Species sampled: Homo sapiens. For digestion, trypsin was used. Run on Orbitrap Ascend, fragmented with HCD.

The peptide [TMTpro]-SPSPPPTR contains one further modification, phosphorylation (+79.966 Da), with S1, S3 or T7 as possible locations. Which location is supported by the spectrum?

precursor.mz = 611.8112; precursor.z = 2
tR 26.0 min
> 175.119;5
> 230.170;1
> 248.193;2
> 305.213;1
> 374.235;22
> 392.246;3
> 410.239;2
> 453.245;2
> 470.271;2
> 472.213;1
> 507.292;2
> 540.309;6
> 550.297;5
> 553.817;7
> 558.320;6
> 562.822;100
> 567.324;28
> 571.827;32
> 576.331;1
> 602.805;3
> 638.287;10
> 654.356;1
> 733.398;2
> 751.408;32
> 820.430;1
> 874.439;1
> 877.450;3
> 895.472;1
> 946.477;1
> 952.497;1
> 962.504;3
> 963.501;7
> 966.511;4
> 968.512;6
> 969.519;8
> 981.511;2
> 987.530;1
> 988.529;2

Ion(s) b(1) at 472.213, y(6) at 654.356 and y(7) at 751.408: match for S1, no match for S3. Ion evidence (y(4) at 470.271, y(5) at 567.324 and y(7) at 751.408) fits S1, not T7. The modification lies on S1, hence [TMTpro]-S[Phospho]PSPPPTR.

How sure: very high, 99%
Assignments:
  175.12 y(1)
  305.21 whole tag
  453.25 y(4)-NH3
  470.27 y(4)
  472.21 b(1)
  550.30 y(5)-NH3
  558.32 b(3)-H3PO4
  562.82 precursor-H3PO4(2+)
  567.32 y(5)
  602.81 precursor-H2O(2+)
  638.29 b(3)-H2O
  654.36 y(6)
  733.40 y(7)-H2O
  751.41 y(7)